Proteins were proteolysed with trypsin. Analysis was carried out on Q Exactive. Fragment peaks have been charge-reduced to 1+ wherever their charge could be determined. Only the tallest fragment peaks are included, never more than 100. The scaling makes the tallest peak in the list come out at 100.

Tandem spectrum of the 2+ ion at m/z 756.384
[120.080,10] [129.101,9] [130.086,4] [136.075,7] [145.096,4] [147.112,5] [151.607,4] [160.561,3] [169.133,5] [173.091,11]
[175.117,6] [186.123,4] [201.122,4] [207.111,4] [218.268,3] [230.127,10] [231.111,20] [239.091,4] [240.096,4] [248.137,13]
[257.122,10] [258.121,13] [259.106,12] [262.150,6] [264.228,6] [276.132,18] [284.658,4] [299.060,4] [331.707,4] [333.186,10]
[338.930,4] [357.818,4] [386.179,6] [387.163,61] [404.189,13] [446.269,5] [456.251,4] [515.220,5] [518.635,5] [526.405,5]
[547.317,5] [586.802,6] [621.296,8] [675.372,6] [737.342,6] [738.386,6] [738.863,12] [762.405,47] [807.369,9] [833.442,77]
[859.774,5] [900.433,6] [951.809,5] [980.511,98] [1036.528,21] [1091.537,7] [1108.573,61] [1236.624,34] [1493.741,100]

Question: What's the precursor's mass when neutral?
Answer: Subtract 1.00728 from the m/z and multiply the result by 2: 1510.753 Da.

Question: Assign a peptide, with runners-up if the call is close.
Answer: QFQQFASQTIASR
Probability: 99%

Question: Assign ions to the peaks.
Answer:
- imm F, 120.080
- y1, 175.117
- a2, 248.137
- int(QQ), 257.122
- b2-H2O, 258.121
- b2-NH3, 259.106
- y2, 262.150
- b2, 276.132
- y3, 333.186
- b3-H2O, 386.179
- b3-NH3, 387.163
- b3, 404.189
- y4, 446.269
- b4-NH3, 515.220
- y5, 547.317
- y6, 675.372
- y7, 762.405
- y8, 833.442
- y9, 980.511
- y10-NH3, 1091.537
- y10, 1108.573
- y11, 1236.624

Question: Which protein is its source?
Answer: Golgi apparatus membrane protein-like protein ECHIDNA (ECH, Q8LEK2), residues 162 to 174 (not unique: other genes encoding it, 1).

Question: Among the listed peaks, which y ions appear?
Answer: y1, y2, y3, y4, y5, y6, y7, y8, y9, y10 and y11.

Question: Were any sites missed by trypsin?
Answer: The peptide contains none.

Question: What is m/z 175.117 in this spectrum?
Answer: The ion y1 accounts for m/z 175.117: the last residue (R), charge 1+.